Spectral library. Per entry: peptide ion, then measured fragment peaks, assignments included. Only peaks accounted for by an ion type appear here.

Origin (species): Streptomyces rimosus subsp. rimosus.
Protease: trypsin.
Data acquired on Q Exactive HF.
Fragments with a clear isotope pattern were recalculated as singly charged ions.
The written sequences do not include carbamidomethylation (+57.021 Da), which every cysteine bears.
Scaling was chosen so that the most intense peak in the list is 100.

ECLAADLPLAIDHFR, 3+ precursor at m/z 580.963
120.081	8% "imm(F)"
133.043	2% "imm(C(cam))"
143.082	6% "internal AA"
157.134	5% "internal LA-CO"
158.092	2% "y1-NH3"
159.076	2% "internal AD-CO"
175.120	17% "y1"
183.150	13% "internal LP-CO"
185.129	7% "internal LA"
187.072	4% "internal AD"
201.124	10% "internal DL-CO"
211.145	11% "internal LP"
229.118	4% "internal DL"
258.109	25% "internal AAD"
272.071	20% "b2-H2O"
282.181	6% "internal PLA"
290.081	15% "b2"
300.156	5% "internal ADL"
322.187	3% "y2"
326.172	3% "internal DLP"
371.194	7% "internal LAAD"
385.156	13% "b3-H2O"
403.168	2% "b3"
442.221	2% "y3-NH3"
456.192	3% "b4-H2O"
459.248	24% "y3"
510.292	3% "internal PLAID"
574.274	12% "y4"
687.360	19% "y5"
758.397	36% "y6"
773.358	2% "b7"
871.481	21% "y7"
951.512	4% "y8-NH3"
968.534	100% "y8"
1081.620	7% "y9"
Certainty: 0.99

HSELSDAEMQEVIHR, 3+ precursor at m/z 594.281
158.092	5% "y1-NH3"
175.120	66% "y1"
197.103	4% "a2"
225.098	19% "b2"
295.152	8% "y2-NH3"
312.179	30% "y2"
324.193	22% "internal EVI-H2O"
342.204	24% "internal EVI"
354.141	12% "b3"
370.665	8% "b7++"
382.214	11% "y6-H2O++"
425.263	45% "y3"
467.225	21% "b4"
524.333	53% "y4"
536.245	5% "b5-H2O"
635.366	4% "y5-H2O"
651.275	9% "b6-H2O"
653.375	81% "y5"
669.285	61% "b6"
722.314	16% "b7-H2O"
763.426	5% "y6-H2O"
764.409	48% "y6-NH3"
781.434	78% "y6"
841.375	9% "a8"
851.355	15% "b8-H2O"
869.364	100% "b8"
912.477	38% "y7"
1000.407	10% "b9"
1023.500	4% "y8-H2O"
1041.520	11% "y8"
1128.470	5% "b10"
Certainty: 0.99

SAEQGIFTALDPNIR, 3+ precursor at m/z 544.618
120.081	74% "imm(F)"
131.081	15% "a2"
158.092	8% "y1-NH3"
159.077	11% "b2"
175.119	71% "y1"
271.177	11% "y2-NH3"
288.204	30% "y2"
300.157	34% "internal ALD"
482.280	5% "y4-NH3"
499.301	100% "y4"
586.280	5% "b6"
614.331	14% "y5"
727.415	6% "y6"
Certainty: 0.99